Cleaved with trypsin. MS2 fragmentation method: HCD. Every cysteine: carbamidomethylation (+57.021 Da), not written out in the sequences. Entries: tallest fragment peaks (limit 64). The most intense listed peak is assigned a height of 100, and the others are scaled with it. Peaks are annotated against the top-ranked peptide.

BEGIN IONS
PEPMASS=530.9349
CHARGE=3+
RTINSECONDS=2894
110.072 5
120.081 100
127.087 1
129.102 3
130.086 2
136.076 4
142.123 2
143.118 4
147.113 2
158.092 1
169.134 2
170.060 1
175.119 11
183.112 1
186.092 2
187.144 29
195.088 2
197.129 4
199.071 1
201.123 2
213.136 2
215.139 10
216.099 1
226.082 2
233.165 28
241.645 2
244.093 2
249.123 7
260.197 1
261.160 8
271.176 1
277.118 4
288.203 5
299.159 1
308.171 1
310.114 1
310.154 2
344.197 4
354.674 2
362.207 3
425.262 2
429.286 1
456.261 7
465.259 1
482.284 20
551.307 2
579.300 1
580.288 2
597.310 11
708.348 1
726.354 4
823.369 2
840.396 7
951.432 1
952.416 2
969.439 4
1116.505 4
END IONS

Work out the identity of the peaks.
y(1) +R = 175.119, y(2) +I = 288.203, y(3) +H = 425.262, y(3)++ = 213.136, y(4) +G = 482.284, y(4)++ = 241.645, y(5) +N[Deamidated] = 597.310, y(5)++ = 299.159, y(6) +E = 726.354, y(7) +N = 840.396, y(8) +E = 969.439, y(9) +F = 1116.505, b(2) +FL = 261.160, b(3) +T = 362.207, y(1)-NH3 = 158.092, y(2)-NH3 = 271.176, y(4)-NH3 = 465.259, y(5)-NH3 = 580.288, y(6)-H2O = 708.348, y(6)-H2O++ = 354.674, y(7)-NH3 = 823.369, y(8)-H2O = 951.432, y(8)-NH3 = 952.416, b(3)-H2O = 344.197, a(2) = 233.165, int(LT-CO) = 187.144, int(GH) = 195.088, int(LT-H2O) = 197.129, int(LT) = 215.139, int(EN-CO) = 216.099, int(EN-H2O) = 226.082, int(EN) = 244.093, int(FE-CO) = 249.123, int(FE) = 277.118, int(GHI) = 308.171, int(N[Deamidated]GH) = 310.114, imm(H) = 110.072, imm(F) = 120.081

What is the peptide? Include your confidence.
FLTLFENEN[Deamidated]GHIR
Reliability: 99%

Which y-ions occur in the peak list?
y1, y2, y3, y4, y5, y6, y7, y8 and y9.

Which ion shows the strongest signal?
The m/z 120.081 peak is imm(F), meaning the immonium ion of phenylalanine.

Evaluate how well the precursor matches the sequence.
The deviation from the calculated m/z of 530.9352 is -0.6 ppm.

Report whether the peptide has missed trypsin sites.
Zero missed sites.